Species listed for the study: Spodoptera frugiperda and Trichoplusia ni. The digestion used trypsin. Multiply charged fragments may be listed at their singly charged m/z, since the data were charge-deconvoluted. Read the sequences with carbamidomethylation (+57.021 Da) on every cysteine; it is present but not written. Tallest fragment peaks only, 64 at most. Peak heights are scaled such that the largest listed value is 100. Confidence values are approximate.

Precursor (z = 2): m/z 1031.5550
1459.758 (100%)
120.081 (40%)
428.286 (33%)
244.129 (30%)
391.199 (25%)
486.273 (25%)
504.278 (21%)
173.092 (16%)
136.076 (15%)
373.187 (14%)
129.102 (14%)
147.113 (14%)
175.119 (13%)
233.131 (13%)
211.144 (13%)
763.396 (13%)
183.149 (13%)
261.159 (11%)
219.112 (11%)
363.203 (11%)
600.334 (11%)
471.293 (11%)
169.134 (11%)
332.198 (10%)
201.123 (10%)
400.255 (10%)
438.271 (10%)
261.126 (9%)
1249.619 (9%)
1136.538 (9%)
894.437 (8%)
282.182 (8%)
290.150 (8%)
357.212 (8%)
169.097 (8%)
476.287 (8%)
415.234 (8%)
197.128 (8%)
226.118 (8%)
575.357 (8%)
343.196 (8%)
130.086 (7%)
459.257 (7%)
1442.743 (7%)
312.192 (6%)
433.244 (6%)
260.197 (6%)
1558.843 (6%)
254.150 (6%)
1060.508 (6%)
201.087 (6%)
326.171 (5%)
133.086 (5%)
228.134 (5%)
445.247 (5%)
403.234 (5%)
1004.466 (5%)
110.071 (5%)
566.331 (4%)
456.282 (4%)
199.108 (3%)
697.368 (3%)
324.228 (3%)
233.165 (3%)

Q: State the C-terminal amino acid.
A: It is lysine (K).

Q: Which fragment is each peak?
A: {"147.113": "y(1)", "400.255": "y(4)", "471.293": "y(5)", "600.334": "y(6)", "763.396": "y(7)", "894.437": "y(8)", "1136.538": "y(10)", "1249.619": "y(11)", "1459.758": "y(13)", "173.092": "b(2)", "244.129": "b(3)", "391.199": "b(4)", "504.278": "b(5)", "129.102": "y(1)-H2O", "130.086": "y(1)-NH3", "1442.743": "y(13)-NH3", "226.118": "b(3)-H2O", "373.187": "b(4)-H2O", "486.273": "b(5)-H2O", "363.203": "a(4)", "476.287": "a(5)", "169.134": "internal-VP-CO", "183.149": "internal-PI-CO", "197.128": "internal-VP", "201.087": "internal-EA", "211.144": "internal-PI", "219.112": "internal-AF", "228.134": "internal-LN", "233.165": "internal-FL-CO", "254.150": "internal-GPV", "261.159": "internal-FL", "290.150": "internal-AAF", "324.228": "internal-PIL", "332.198": "internal-AFL", "403.234": "internal-AAFL", "438.271": "internal-PILN", "566.331": "internal-PILNQ", "697.368": "internal-PILNQM", "120.081": "Imm-F", "136.076": "Imm-Y"}

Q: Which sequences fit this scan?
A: TAAFLVPILNQMYEAGPVK
Probability: 0.99
Not ruled out: none

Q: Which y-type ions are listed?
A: y1, y4, y5, y6, y7, y8, y10, y11 and y13.

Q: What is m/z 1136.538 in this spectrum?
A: m/z 1136.538 represents y(10), namely the last 10 residues (NQMYEAGPVK), charge 1+.